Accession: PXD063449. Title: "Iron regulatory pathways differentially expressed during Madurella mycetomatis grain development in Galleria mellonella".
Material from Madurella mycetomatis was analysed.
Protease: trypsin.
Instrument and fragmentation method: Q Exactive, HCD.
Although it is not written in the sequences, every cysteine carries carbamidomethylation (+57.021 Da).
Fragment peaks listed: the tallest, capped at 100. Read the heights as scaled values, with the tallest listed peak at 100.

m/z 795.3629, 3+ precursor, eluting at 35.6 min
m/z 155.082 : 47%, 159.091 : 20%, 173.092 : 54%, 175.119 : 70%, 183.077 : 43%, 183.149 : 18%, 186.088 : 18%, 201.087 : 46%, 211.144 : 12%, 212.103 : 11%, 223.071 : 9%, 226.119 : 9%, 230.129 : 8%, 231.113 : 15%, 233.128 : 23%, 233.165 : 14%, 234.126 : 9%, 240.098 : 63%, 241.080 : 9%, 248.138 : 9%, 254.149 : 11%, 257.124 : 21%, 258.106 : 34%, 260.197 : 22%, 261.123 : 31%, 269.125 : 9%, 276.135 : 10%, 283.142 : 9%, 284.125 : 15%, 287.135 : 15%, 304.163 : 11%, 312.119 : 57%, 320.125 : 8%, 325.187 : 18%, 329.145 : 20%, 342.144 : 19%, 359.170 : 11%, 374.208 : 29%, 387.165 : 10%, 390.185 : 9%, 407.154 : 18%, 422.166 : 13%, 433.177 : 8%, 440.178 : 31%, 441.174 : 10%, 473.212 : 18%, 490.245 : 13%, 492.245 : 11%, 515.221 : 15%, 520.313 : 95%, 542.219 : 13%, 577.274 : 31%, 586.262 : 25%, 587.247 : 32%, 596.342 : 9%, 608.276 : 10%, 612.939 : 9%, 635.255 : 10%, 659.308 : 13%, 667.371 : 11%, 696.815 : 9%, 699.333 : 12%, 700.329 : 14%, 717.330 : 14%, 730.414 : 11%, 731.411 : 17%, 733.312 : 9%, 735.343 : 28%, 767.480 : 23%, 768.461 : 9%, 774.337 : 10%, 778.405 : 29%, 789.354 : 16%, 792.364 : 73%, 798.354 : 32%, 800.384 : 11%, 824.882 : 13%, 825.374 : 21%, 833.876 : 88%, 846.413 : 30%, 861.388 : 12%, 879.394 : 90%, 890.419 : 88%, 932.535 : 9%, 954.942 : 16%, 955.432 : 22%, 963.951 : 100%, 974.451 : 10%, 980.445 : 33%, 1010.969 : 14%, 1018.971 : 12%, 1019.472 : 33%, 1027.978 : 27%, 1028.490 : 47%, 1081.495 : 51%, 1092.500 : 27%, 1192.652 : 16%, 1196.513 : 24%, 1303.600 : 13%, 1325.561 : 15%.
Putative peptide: EAEQFLANREDTTSGGTSWER
Reliability: 0.99
Lower-ranked matches: none
Mass error: -0.3 ppm | Bond coverage: 17 of 20 | Protein's organism: Madurella mycetomatis | Precursor neutral mass: 2383.067 Da
Ions assigned:
963.951 y17²⁺
879.394 y8
833.876 y15²⁺
890.419 y16²⁺
792.364 y7
175.119 y1
240.098 internal EQ-H2O
312.119 b3-H2O
173.092 a2
1081.495 y10
201.087 b2
183.077 b2-H2O
258.106 internal EQ
980.445 y9
1019.472 y18-NH3²⁺
587.247 b5-H2O
798.354 y14²⁺
577.274 y4
440.178 b4-H2O
735.343 y6
1092.500 y19²⁺
1027.978 y18²⁺
1196.513 y11
955.432 y17-NH3²⁺
825.374 b15²⁺
329.145 internal AEQ
159.091 immonium W
473.212 y3-NH3
186.088 internal AN
789.354 prec-H2O³⁺
954.942 y17-H2O²⁺
1325.561 y12
515.221 internal NRED
287.135 y2-NH3
700.329 b6-H2O
717.330 y6-H2O
1303.600 b11
490.245 y3
1018.971 y18-H2O²⁺
861.388 y8-H2O
359.170 y6-H2O²⁺
304.163 y2
276.135 internal QF
248.138 internal QF-CO